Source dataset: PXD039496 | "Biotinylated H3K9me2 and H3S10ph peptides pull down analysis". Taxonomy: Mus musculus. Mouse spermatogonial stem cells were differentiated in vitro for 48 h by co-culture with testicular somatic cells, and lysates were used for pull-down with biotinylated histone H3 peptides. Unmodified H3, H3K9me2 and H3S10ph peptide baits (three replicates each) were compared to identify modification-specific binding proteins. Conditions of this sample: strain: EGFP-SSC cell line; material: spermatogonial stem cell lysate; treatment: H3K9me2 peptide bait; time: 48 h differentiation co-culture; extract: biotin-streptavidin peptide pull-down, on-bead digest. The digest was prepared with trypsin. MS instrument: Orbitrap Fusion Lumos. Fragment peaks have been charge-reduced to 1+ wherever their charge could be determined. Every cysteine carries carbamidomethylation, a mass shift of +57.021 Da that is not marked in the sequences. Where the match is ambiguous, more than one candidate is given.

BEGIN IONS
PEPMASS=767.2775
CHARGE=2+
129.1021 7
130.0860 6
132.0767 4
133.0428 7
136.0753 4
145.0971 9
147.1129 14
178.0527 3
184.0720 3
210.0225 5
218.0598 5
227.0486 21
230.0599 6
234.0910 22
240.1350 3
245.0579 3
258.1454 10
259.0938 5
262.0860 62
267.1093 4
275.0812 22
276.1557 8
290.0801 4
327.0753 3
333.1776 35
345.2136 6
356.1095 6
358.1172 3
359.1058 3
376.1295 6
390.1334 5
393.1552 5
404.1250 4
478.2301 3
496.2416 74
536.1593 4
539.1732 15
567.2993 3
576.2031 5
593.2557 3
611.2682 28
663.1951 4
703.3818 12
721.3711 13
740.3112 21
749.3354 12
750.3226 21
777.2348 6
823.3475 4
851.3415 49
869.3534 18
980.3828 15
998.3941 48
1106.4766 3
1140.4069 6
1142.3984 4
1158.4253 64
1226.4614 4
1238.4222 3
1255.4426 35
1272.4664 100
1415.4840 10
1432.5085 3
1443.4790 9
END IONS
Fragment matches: 129.1021 = y1-H2O, 130.0860 = y1-NH3, 133.0428 = immonium C(cam), 136.0753 = immonium Y, 147.1129 = y1, 234.0910 = a2, 258.1454 = y2-H2O, 259.0938 = ET(+27.99) internal, 262.0860 = b2, 275.0812 = CN internal, 276.1557 = y2, 290.0801 = CE internal, 333.1776 = y3, 358.1172 = b3-H2O, 359.1058 = b3-NH3, 376.1295 = b3, 404.1250 = NCE internal, 478.2301 = y4-H2O, 496.2416 = y4, 536.1593 = b4, 593.2557 = y5-H2O, 611.2682 = y5, 740.3112 = y6, 851.3415 = y7-H2O, 869.3534 = y7, 980.3828 = y8-H2O, 998.3941 = y8, 1140.4069 = y9-H2O, 1158.4253 = y9, 1255.4426 = y10-NH3, 1272.4664 = y10, 1415.4840 = y11-NH3, 1432.5085 = y11
Matches:
- TCNCET(+27.99)EDYGEK | 0.90
Error: +0.6 ppm
Intensity explained: 77%
From protein: Heterogeneous nuclear ribonucleoprotein U (Hnrnpu, Q8VEK3)
Species: Mus musculus
Measured neutral mass: 1532.540 Da
Residues whose order the peaks leave open: none